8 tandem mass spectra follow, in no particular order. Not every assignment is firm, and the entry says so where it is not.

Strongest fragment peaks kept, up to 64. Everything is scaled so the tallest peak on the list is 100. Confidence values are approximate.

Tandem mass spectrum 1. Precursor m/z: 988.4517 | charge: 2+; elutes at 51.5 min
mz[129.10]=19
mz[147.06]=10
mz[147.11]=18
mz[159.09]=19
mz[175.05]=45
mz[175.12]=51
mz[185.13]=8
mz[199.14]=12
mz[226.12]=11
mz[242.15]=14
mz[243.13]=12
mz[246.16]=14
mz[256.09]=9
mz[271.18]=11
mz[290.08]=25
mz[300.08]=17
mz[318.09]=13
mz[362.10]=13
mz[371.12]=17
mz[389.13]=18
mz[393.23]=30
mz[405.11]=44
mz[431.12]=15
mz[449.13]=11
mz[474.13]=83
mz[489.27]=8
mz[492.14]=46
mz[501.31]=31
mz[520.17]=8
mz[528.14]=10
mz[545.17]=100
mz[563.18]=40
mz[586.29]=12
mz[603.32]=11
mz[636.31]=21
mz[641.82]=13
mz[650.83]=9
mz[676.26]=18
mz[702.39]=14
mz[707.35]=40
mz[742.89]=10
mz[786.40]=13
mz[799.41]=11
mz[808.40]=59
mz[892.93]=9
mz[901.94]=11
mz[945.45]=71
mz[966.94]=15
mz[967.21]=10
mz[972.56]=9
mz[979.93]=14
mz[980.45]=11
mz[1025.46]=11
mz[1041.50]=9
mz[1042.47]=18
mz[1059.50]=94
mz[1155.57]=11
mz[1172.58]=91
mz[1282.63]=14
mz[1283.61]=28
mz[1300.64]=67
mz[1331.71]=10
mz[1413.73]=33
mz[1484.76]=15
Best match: (carb)-MDDSALQLNHTANEFAR
Confidence in the match: confident
Elemental formula: C81H126N26O30S
Precursor error: +1.7 ppm
Source protein: Sorting nexin-18 (SNX18, Q96RF0)
Neutral mass: 1974.889 Da
Assigned peaks:
| m/z | ion |
|---|---|
| 545.17 | b5-18 |
| 1059.50 | y9 |
| 1172.58 | y10 |
| 474.13 | b4-18 |
| 945.45 | y8 |
| 1300.64 | y11 |
| 808.40 | y7 |
| 175.12 | y1 |
| 492.14 | b4 |
| 175.05 | b1 |
| 405.11 | b3 |
| 563.18 | b5 |
| 707.35 | y6 |
| 1413.73 | y12 |
| 393.23 | y3 |
| 1283.61 | y11-17 |
| 290.08 | b2 |
| 636.31 | y5 |
| 676.26 | b6 |
| 1042.47 | y9-17 |
| 389.13 | int(DDSA) |
| 300.08 | int(DDS-18) |
| 1484.76 | y13 |
| 246.16 | y2 |
| 979.93 | precursor-17^2 |
| 1282.63 | y11-18 |
| 242.15 | int(LQ) |
| 318.09 | int(DDS) |
| 641.82 | y11-18^2 |
| 786.40 | y14^2 |
| 742.89 | y13^2 |
| 147.06 | a1 |
| 1041.50 | y9-18 |
| 650.83 | y11^2 |
| 185.13 | int(AL) |

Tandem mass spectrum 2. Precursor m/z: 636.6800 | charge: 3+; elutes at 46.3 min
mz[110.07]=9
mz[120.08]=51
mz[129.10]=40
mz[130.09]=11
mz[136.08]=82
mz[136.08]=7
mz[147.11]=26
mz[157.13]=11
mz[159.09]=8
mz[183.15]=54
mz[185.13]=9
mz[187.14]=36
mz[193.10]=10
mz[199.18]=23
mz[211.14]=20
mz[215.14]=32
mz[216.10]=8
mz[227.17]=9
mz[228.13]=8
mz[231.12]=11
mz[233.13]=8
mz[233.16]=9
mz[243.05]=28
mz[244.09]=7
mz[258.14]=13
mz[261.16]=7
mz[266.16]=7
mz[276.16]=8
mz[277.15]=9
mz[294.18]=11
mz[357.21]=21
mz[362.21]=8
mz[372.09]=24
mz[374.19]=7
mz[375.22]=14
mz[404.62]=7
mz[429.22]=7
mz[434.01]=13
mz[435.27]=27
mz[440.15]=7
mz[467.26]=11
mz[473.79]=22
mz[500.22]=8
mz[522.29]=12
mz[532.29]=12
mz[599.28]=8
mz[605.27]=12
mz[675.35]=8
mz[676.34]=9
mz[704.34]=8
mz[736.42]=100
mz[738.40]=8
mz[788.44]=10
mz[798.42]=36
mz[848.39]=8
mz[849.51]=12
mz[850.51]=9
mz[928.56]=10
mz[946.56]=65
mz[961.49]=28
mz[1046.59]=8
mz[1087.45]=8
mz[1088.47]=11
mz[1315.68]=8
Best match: KHSQFIGYPITLFVEK isolated at M+1
Confidence in the match: fairly confident
Elemental formula: C92H139N21O23
Neutral mass: 1907.018 Da (M+1 peak)
Assigned peaks:
| m/z | ion |
|---|---|
| 736.42 | y6 |
| 136.08 | Imm-Y |
| 946.56 | y8 |
| 183.15 | int(PI-28) |
| 120.08 | Imm-F |
| 129.10 | y1-18 |
| 798.42 | b7 |
| 187.14 | int(IT-28) |
| 215.14 | int(IT) |
| 961.49 | b8 |
| 147.11 | y1 |
| 473.79 | y8^2 |
| 357.21 | y3-18 |
| 211.14 | int(PI) |
| 375.22 | y3 |
| 258.14 | y2-18 |
| 522.29 | y4 |
| 849.51 | y7 |
| 130.09 | y1-17 |
| 928.56 | y8-18 |
| 110.07 | Imm-H |
| 233.16 | int(FI-28) |
| 362.21 | b6-18^2 |
| 276.16 | y2 |
| 500.22 | int(HSQF) |
| 216.10 | int(SQ) |
| 266.16 | b2 |
| 261.16 | int(FI) |

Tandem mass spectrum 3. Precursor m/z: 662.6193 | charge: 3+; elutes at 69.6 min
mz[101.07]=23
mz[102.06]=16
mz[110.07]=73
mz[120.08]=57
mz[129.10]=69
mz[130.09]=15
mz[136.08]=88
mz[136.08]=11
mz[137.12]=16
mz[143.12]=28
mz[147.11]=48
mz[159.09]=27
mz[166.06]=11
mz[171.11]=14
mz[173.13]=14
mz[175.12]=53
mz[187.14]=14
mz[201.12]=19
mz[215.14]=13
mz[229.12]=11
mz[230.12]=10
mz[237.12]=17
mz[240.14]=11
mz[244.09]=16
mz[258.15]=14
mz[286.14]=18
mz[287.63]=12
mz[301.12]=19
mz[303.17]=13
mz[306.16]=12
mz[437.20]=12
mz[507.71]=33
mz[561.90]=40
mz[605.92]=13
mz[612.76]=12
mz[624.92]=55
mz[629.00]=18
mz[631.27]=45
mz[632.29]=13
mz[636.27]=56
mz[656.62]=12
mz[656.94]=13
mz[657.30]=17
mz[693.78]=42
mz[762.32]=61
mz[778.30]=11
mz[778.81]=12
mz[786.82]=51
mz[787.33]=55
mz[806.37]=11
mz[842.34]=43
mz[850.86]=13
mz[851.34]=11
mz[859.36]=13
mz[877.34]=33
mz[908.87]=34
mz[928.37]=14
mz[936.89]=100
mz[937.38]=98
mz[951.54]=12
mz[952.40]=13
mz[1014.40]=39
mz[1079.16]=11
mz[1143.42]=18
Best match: IGDQWDKQ(deam)HDMGHMMR
Confidence in the match: confident
Elemental formula: C82H124N26O26S3
Precursor error: +0.9 ppm
Source protein: Fibronectin (FN1, P02751)
Neutral mass: 1984.836 Da
Assigned peaks:
| m/z | ion |
|---|---|
| 936.89 | y15^2 |
| 110.07 | Imm-H |
| 762.32 | y6 |
| 636.27 | y10^2 |
| 624.92 | y15^3 |
| 787.33 | y12^2 isotope |
| 175.12 | y1 |
| 786.82 | y12^2 |
| 631.27 | y5 |
| 842.34 | y13-17^2 |
| 693.78 | y11^2 |
| 1014.40 | y8 |
| 877.34 | y7 |
| 507.71 | y8^2 |
| 143.12 | a2 |
| 159.09 | Imm-W |
| 101.07 | Imm-Q |
| 301.12 | int(GDQ) |
| 286.14 | b3 |
| 244.09 | int(DQ) |
| 258.15 | a3 |
| 171.11 | b2 |
| 928.37 | y15-17^2 |
| 656.94 | precursor-17^3 |
| 850.86 | y13^2 |
| 605.92 | y14^3 |
| 437.20 | y3 |
| 612.76 | b10^2 |
| 287.63 | y4^2 |
| 306.16 | y2 |
| 656.62 | precursor-18^3 |

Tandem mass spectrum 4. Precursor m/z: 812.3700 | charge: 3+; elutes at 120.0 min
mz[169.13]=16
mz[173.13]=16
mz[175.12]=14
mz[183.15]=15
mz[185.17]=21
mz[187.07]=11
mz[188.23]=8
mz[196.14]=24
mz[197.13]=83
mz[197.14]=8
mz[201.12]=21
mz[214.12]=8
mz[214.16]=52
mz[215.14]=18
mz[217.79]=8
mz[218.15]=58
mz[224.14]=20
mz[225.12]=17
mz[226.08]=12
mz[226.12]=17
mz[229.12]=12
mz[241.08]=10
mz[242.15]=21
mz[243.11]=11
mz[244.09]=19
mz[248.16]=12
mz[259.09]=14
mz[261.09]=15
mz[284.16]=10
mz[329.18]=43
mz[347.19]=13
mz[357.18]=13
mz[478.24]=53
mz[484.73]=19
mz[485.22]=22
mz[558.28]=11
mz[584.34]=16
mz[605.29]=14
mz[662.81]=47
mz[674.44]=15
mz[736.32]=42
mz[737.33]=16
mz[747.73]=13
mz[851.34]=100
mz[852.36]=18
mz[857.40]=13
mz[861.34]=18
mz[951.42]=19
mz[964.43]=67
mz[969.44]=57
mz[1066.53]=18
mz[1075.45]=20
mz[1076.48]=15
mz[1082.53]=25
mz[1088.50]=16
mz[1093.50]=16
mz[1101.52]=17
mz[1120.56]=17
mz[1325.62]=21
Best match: QLEEERN(deam)SLQDQLDEEMEAK
Confidence in the match: tentative
Other candidates: QLEEERNSLQ(deam)DQLDEEMEAK - doubtful; QLEEERNSLQDQ(deam)LDEEMEAK - doubtful
The doubt is over which residue is modified.
Source protein: Myosin-11 (MYH11, P35749)
Neutral mass: 2434.088 Da
Assigned peaks under the best match:
| m/z | ion |
|---|---|
| 851.34 | y7 |
| 964.43 | y8 |
| 218.15 | y2 |
| 969.44 | b8-18 |
| 478.24 | y4 |
| 214.16 | a2 |
| 329.18 | y3-18 |
| 736.32 | y6 |
| 1082.53 | b9-18 |
| 485.22 | b8-18^2 |
| 201.12 | y2-17 |
| 242.15 | b2 |
| 1325.62 | b11-18 |
| 1075.45 | y9-17 |
| 224.14 | b2-18 |
| 244.09 | int(QD) |
| 225.12 | b2-17 |
| 261.09 | int(EM) |
| 259.09 | int(EE) |
| 347.19 | y3 |
| 357.18 | int(LQD) |
| 229.12 | int(LD) |
| 241.08 | int(EE-18) |

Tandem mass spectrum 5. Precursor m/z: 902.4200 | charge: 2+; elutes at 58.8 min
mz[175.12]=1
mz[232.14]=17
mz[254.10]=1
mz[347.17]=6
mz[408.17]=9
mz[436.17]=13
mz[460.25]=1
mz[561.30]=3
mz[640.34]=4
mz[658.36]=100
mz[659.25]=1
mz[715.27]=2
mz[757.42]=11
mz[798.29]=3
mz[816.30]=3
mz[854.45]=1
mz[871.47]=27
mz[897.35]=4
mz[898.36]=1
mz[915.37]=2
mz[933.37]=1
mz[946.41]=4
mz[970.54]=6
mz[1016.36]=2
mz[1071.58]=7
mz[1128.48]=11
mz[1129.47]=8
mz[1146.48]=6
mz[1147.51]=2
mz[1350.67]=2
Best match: (ac)-EALC(cam)GC(cam)TVNVPTLDGR
Confidence in the match: fairly confident
Elemental formula: C73H122N22O27S2
Precursor error: -2.0 ppm
Source protein: DnaJ homolog subfamily B member 1 (DNAJB1, P25685)
Neutral mass: 1802.825 Da
Assigned peaks:
| m/z | ion |
|---|---|
| 658.36 | y6 |
| 871.47 | y8 |
| 232.14 | y2 |
| 1128.48 | b10-18 |
| 757.42 | y7 |
| 1129.47 | b10-17 |
| 1071.58 | y10 |
| 347.17 | y3 |
| 970.54 | y9 |
| 640.34 | y6-18 |
| 561.30 | y5 |
| 915.37 | b8-18 |
| 175.12 | y1 |
| 854.45 | y8-17 |
| 460.25 | y4 |

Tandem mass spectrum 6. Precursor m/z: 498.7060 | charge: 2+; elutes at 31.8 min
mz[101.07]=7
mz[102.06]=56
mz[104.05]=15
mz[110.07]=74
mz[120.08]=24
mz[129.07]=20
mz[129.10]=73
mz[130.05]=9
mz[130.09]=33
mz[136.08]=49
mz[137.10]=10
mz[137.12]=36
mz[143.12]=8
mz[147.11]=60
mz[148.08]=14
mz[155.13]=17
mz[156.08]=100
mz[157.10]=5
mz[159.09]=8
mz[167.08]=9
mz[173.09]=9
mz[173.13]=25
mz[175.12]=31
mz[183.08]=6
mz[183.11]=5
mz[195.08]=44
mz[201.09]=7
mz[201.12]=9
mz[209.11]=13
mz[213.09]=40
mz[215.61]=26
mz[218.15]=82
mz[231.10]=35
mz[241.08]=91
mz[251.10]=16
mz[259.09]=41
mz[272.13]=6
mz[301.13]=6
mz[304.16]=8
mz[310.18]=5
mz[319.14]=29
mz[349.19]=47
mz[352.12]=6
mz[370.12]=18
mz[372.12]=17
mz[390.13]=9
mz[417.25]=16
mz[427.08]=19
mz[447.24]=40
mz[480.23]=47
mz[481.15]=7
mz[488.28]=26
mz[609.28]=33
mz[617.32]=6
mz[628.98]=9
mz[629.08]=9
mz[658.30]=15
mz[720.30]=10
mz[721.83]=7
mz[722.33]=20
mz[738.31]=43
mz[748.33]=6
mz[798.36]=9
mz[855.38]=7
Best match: Q(deam)EEEMMAK
Confidence in the match: confident
Elemental formula: C39H65N9O17S2
Precursor error: +3.5 ppm
Source protein: Myosin-9 (MYH9, P35579)
Neutral mass: 995.397 Da
Assigned peaks:
| m/z | ion |
|---|---|
| 241.08 | b2-18 |
| 218.15 | y2 |
| 129.10 | y1-18 |
| 147.11 | y1 |
| 102.06 | a1 |
| 349.19 | y3 |
| 480.23 | y4 |
| 738.31 | y6 |
| 259.09 | b2 |
| 231.10 | a2 |
| 130.09 | y1-17 |
| 609.28 | y5 |
| 370.12 | b3-18 |
| 372.12 | int(EEM-18) |
| 104.05 | Imm-M |
| 720.30 | y6-18 |
| 390.13 | int(EEM) |
| 201.12 | y2-17 |

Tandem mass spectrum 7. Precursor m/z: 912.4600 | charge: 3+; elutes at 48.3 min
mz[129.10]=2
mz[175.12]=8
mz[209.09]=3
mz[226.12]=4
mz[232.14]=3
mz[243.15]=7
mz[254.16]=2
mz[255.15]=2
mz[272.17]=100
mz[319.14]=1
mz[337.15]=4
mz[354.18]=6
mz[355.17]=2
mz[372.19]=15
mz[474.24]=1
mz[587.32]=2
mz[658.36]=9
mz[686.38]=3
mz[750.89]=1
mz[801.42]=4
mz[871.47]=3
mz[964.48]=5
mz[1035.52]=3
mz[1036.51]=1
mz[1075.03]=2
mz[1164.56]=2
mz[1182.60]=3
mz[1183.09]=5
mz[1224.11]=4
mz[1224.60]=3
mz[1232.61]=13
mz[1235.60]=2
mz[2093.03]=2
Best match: NKEPGAEEKFKEIAEAYDVLSDPR
Confidence in the match: confident
Elemental formula: C120H187N31O42
Precursor error: +4.8 ppm
Source protein: DnaJ homolog subfamily B member 1 (DNAJB1, P25685)
Neutral mass: 2734.358 Da
Assigned peaks:
| m/z | ion |
|---|---|
| 272.17 | y2 |
| 372.19 | b3 |
| 1232.61 | b22^2 |
| 175.12 | y1 |
| 243.15 | b2 |
| 354.18 | b3-18 |
| 964.48 | y8 |
| 226.12 | b2-17 |
| 801.42 | y7 |
| 686.38 | y6 |
| 1035.52 | y9 |
| 1182.60 | y21^2 |
| 587.32 | y5 |
| 1164.56 | y10 |
| 1235.60 | y11 |
| 255.15 | y2-17 |
| 355.17 | b3-17 |
| 1075.03 | b19^2 |
| 254.16 | y2-18 |
| 750.89 | b13^2 |
| 474.24 | y4 |

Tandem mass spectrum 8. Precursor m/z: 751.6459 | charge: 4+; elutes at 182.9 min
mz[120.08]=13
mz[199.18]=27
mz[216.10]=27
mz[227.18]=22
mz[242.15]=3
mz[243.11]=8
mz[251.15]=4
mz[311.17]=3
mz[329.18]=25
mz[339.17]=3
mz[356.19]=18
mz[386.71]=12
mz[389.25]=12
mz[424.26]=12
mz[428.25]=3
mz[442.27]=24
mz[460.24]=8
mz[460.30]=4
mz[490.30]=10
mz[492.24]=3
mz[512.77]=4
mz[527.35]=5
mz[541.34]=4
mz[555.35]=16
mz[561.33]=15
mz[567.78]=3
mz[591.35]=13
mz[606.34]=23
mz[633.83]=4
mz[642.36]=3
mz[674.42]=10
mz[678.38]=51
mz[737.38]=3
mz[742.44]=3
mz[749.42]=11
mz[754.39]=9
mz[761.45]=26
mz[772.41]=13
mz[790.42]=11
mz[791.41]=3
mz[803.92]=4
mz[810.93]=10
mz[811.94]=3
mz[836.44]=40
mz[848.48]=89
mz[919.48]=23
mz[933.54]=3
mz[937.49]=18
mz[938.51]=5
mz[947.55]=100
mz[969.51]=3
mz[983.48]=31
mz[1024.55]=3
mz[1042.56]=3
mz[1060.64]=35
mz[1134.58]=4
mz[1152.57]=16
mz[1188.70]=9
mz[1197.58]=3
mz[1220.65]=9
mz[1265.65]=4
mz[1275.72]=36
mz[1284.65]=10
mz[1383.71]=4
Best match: LHIQNPSFSQINQLVSTIM(ox)SASTTTLR
Confidence in the match: confident
Elemental formula: C129H215N37O43S
Precursor error: +1.7 ppm
Neutral mass: 3002.554 Da
Assigned peaks:
| m/z | ion |
|---|---|
| 678.38 | y6 |
| 836.44 | y8 |
| 983.48 | y9 |
| 329.18 | int(SQI) |
| 606.34 | b5 |
| 919.48 | b8-18 |
| 356.19 | int(IQN) |
| 937.49 | b8 |
| 1152.57 | b10 |
| 120.08 | Imm-F |
| 772.41 | b7-18 |
| 591.35 | y5 |
| 386.71 | b7-18^2 |
| 389.25 | y3 |
| 749.42 | y7 |
| 790.42 | b7 |
| 1284.65 | y12 |
| 490.30 | y4 |
| 810.93 | b14^2 |
| 1220.65 | y12-64 |
| 754.39 | b13^2 |
| 460.24 | b8-18^2 |
| 251.15 | b2 |
| 1134.58 | b10-18 |
| 512.77 | b9^2 |
| 803.92 | y15-18^2 |
| 1265.65 | b11 |
| 1383.71 | y13 |
| 428.25 | int(QLVS) |
| 567.78 | b10-18^2 |
| 492.24 | y9^2 |
| 311.17 | int(SQI-18) |

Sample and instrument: In terms of species, the sample is from Homo sapiens. The digestion used trypsin. Ion dissociation was performed by HCD.